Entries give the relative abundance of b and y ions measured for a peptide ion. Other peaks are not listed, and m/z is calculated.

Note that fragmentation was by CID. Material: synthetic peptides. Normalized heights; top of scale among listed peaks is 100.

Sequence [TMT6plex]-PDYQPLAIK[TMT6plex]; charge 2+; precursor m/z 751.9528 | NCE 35
[376.276,38] <y1+>;
[442.250,100] <b2+>;
[489.360,25] <y2+>;
[560.397,20] <y3+>;
[605.313,25] <b3+>;
[673.481,15] <y4+>;
[733.372,74] <b4+>;
[770.534,91] <y5+>;
[830.425,4] <b5+>;
[898.592,11] <y6+>;
[943.509,13] <b6+>;
[1014.546,22] <b7+>;
[1061.656,78] <y7+>;
[1127.630,23] <b8+>;
[1176.683,3] <y8+>

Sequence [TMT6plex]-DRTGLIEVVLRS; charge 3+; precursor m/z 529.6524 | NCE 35
[330.187,2] <b4++>;
[345.197,3] <b1+>;
[375.235,3] <y3+>;
[386.729,3] <b5++>;
[443.271,2] <b6++>;
[474.303,6] <y4+>;
[501.298,100] <b2+>;
[507.793,19] <b7++>;
[543.830,1] <y10++>;
[557.327,15] <b8++>;
[573.372,10] <y5+>;
[606.861,25] <b9++>;
[621.880,5] <y11++>;
[663.403,7] <b10++>;
[702.414,11] <y6+>;
[815.499,3] <y7+>;
[1086.652,1] <y10+>

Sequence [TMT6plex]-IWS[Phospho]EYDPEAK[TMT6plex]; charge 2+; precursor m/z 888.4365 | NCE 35
[343.254,4] <b1+>;
[376.276,10] <y1+>;
[447.313,9] <y2+>;
[529.334,4] <b2+>;
[576.355,1] <y3+>;
[673.408,100] <y4+>;
[717.313,32] <y9++>;
[788.435,8] <y5+>;
[825.375,7] <b4+>;
[951.498,4] <y6+>;
[988.438,3] <b5+>;
[1080.541,7] <y7+>;
[1103.465,33] <b6+>;
[1247.539,1] <y8+>;
[1329.560,2] <b8+>;
[1400.597,3] <b9+>;
[1433.619,1] <y9+>

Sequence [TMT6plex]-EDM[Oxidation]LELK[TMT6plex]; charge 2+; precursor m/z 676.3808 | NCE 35
[359.213,6] <b1+>;
[376.276,37] <y1+>;
[474.240,17] <b2+>;
[489.360,23] <y2+>;
[618.402,40] <y3+>;
[621.275,6] <b3+>;
[731.486,3] <y4+>;
[734.359,100] <b4+>;
[863.402,17] <b5+>;
[878.522,9] <y5+>;
[976.486,14] <b6+>;
[993.549,9] <y6+>

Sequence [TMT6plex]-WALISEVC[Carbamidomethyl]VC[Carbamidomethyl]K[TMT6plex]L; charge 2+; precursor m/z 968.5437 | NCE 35
[416.250,26] <b1+>;
[487.287,47] <b2+>;
[489.360,8] <y2+>;
[600.371,74] <b3+>;
[612.320,1] <y8++>;
[649.390,31] <y3+>;
[713.455,51] <b4+>;
[748.459,13] <y4+>;
[760.923,2] <y11++>;
[800.487,21] <b5+>;
[902.996,57] <b11++>;
[908.490,52] <y5+>;
[929.529,34] <b6+>;
[1007.558,37] <y6+>;
[1028.598,26] <b7+>;
[1136.600,24] <y7+>;
[1188.628,14] <b8+>;
[1223.633,100] <y8+>;
[1287.697,8] <b9+>;
[1336.717,43] <y9+>;
[1447.728,7] <b10+>;
[1449.801,21] <y10+>;
[1520.838,28] <y11+>

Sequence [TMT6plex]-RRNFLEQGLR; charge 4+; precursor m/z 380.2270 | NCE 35
[173.116,1] <y3++>;
[175.119,22] <y1+>;
[181.462,2] <b2+++>;
[193.639,2] <b1++>;
[219.477,18] <b3+++>;
[268.499,19] <b4+++>;
[271.690,6] <b2++>;
[288.203,9] <y2+>;
[301.666,2] <y5++>;
[306.194,20] <b5+++>;
[328.711,5] <b3++>;
[345.224,53] <y3+>;
[349.208,100] <b6+++>;
[358.208,4] <y6++>;
[386.271,11] <b1+>;
[391.895,29] <b7+++>;
[402.246,8] <b4++>;
[410.902,19] <b8+++>;
[431.743,2] <y7++>;
[448.596,14] <b9+++>;
[458.788,5] <b5++>;
[473.283,27] <y4+>;
[488.764,6] <y8++>;
[523.309,35] <b6++>;
[542.372,2] <b2+>;
[566.815,15] <y9++>;
[587.338,3] <b7++>;
[602.326,7] <y5+>;
[615.849,19] <b8++>;
[715.410,2] <y6+>;
[862.478,1] <y7+>

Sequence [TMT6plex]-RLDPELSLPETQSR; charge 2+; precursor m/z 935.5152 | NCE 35
[386.271,5] <b1+>;
[459.238,1] <y8++>;
[491.257,6] <y4+>;
[499.355,3] <b2+>;
[614.382,100] <b3+>;
[717.353,3] <y6+>;
[804.943,1] <b12++>;
[830.437,2] <y7+>;
[840.478,4] <b5+>;
[848.459,3] <b13++>;
[917.469,10] <y8+>;
[1030.553,6] <y9+>;
[1040.594,1] <b7+>;
[1153.678,4] <b8+>;
[1256.648,99] <y11+>;
[1371.675,1] <y12+>;
[1379.773,5] <b10+>;
[1484.759,1] <y13+>;
[1695.911,2] <b13+>

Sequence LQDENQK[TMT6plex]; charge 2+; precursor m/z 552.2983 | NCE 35
[242.150,28] <b2+>;
[357.177,11] <b3+>;
[376.276,74] <y1+>;
[431.727,7] <y5++>;
[486.219,20] <b4+>;
[495.756,27] <y6++>;
[504.334,36] <y2+>;
[600.262,13] <b5+>;
[618.377,36] <y3+>;
[728.321,13] <b6+>;
[747.420,17] <y4+>;
[862.447,100] <y5+>

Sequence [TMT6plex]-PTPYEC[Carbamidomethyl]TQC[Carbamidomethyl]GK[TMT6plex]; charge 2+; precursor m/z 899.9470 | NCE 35
[327.223,1] <b1+>;
[376.276,7] <y1+>;
[428.271,34] <b2+>;
[433.297,12] <y2+>;
[593.328,17] <y3+>;
[686.315,6] <y9++>;
[688.387,13] <b4+>;
[721.386,9] <y4+>;
[817.429,32] <b5+>;
[822.434,28] <y5+>;
[977.460,7] <b6+>;
[982.465,40] <y6+>;
[1078.508,4] <b7+>;
[1111.507,18] <y7+>;
[1206.566,11] <b8+>;
[1274.571,5] <y8+>;
[1366.597,8] <b9+>;
[1371.623,100] <y9+>;
[1423.618,6] <b10+>;
[1472.671,8] <y10+>

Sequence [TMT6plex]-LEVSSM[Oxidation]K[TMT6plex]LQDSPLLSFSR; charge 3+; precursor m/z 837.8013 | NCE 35
[472.297,10] <b2+>;
[681.907,10] <b8++>;
[803.450,100] <b10++>;
[810.470,40] <y12++>;
[819.472,20] <y7+>;
[906.504,90] <y8+>;
[1020.553,10] <y16++>

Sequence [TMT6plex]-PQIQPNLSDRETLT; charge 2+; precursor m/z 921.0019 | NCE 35
[455.282,31] <b2+>;
[568.366,35] <b3+>;
[619.341,69] <y5+>;
[689.886,18] <b10++>;
[696.424,94] <b4+>;
[734.368,6] <y6+>;
[754.407,20] <b11++>;
[757.894,3] <y13++>;
[793.477,2] <b5+>;
[804.931,31] <b12++>;
[821.400,12] <y7+>;
[861.473,100] <b13++>;
[907.520,6] <b6+>;
[934.484,5] <y8+>;
[1020.604,15] <b7+>;
[1048.527,5] <y9+>;
[1107.636,8] <b8+>;
[1145.580,86] <y10+>;
[1222.663,57] <b9+>;
[1273.638,20] <y11+>;
[1386.722,15] <y12+>;
[1514.781,2] <y13+>